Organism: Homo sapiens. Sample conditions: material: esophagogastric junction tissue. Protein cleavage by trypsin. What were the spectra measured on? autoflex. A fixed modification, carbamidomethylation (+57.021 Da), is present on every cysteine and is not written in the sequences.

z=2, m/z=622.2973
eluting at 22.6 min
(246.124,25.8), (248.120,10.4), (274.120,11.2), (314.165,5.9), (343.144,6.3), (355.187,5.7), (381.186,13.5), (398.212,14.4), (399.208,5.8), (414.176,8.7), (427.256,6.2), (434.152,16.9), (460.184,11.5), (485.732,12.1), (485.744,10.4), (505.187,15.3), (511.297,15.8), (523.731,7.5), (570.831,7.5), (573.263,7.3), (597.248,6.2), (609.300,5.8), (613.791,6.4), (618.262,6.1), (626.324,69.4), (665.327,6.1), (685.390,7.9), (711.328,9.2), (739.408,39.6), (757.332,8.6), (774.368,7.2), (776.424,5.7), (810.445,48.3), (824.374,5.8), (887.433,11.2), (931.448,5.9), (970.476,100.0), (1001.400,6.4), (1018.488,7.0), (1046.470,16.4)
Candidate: CLCAIDIHNK [0.99]
PTMs: only the fixed ones; Mass error: -3.9 ppm; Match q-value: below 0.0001; Measured neutral mass: 1242.580 Da; Residues the ladder does not order: C1-L2, H8-K10
Peak identities: 246.124 a2, 274.120 b2, 381.186 y3-NH3, 398.212 y3, 434.152 b3, 460.184 internal CAID, 485.744 y8++, 505.187 b4, 511.297 y4, 609.300 y5-NH3, 613.791 p-NH3++, 618.262 b5, 626.324 y5, 739.408 y6, 810.445 y7, 970.476 y8